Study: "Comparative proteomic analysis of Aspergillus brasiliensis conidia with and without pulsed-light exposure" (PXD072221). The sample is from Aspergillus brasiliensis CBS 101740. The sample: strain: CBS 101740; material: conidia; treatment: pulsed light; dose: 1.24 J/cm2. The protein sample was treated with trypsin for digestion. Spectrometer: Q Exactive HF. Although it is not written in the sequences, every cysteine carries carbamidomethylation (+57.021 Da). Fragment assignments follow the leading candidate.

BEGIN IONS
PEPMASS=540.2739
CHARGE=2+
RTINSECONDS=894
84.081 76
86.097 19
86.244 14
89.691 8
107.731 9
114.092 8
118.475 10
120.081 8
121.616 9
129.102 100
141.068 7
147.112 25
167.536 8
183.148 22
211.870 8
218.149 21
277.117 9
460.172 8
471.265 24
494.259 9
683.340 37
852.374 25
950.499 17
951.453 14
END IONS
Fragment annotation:
- y(1), 147.11
- y(2), 218.15
- y(4), 494.26
- y(8), 852.37
- y(9), 951.45
- y(1)-18, 129.10
- imm(K-17), 84.08
- imm(F), 120.08
Best candidate: KVDAGDFEAK [very high]
Mods: none
Formula: C47H74N12O17
Precursor mass error: +3.5 ppm
Matched intensity: 56%
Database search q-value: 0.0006
Taxon: Aspergillus brasiliensis